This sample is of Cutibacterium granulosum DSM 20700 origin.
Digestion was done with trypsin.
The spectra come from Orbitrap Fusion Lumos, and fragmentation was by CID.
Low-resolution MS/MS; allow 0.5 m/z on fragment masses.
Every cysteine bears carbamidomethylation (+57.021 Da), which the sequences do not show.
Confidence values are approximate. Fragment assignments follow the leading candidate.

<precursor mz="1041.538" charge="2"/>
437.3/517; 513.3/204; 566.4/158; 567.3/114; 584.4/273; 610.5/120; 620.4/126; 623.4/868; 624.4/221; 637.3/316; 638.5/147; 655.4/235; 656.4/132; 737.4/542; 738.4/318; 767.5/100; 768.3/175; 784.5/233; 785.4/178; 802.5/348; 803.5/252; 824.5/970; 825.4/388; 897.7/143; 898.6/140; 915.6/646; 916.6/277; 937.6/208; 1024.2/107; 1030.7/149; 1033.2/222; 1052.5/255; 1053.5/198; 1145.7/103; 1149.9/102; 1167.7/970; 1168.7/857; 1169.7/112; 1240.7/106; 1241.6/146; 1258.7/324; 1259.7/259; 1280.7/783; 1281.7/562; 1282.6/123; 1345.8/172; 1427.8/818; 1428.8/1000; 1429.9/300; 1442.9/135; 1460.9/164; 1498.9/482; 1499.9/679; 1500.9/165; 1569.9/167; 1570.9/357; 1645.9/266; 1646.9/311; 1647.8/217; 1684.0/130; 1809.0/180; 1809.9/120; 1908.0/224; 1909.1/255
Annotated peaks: y3 +YVR (437.3) | y4 +W (623.4) | y5 +N (737.4) | y6 +S (824.5) | y7 +L (937.6) | y8 +D (1052.5) | y9 +D (1167.7) | y10 +I (1280.7) | y11 +F (1427.8) | y12 +A (1498.9) | y13 +A (1569.9) | b5 (513.3) | b6 +A (584.4) | b7 +A (655.4) | b8 +F (802.5) | b9 +I (915.6) | b10 +D (1030.7) | b11 +D (1145.7) | b12 +L (1258.7) | b13 +S (1345.8) | b15 +NW (1645.9) | b16 +Y (1809.0) | b17 +V (1908.0) | b6-H2O (566.4) | b8-H2O (784.5) | b12-H2O (1240.7) | b12-NH3 (1241.6) | b14-NH3 (1442.9) | y4 M+1 (624.4) | b7 M+1 (656.4) | y5 M+1 (738.4) | y6 M+1 (825.4) | b9 M+1 (916.6) | y8 M+1 (1053.5) | y9 M+1 (1168.7) | b12 M+1 (1259.7) | y10 M+1 (1281.7) | b15 M+1 (1646.9) | b16 M+1 (1809.9) | b17 M+1 (1909.1)
Peptide call: TGQLLAAFIDDLSNWYVR (99%)
Mods: none
Calculated monoisotopic mass: 2081.0582 Da
Backbone bonds with an ion: 13 of 17
Protein match: Isoleucine--tRNA ligase (ileS, A0A9X5LTS6)
Position in protein: 804-821
Protein's organism: Cutibacterium granulosum
Neutral mass: 2081.061 Da
Residues whose order the peaks leave open: T1-L5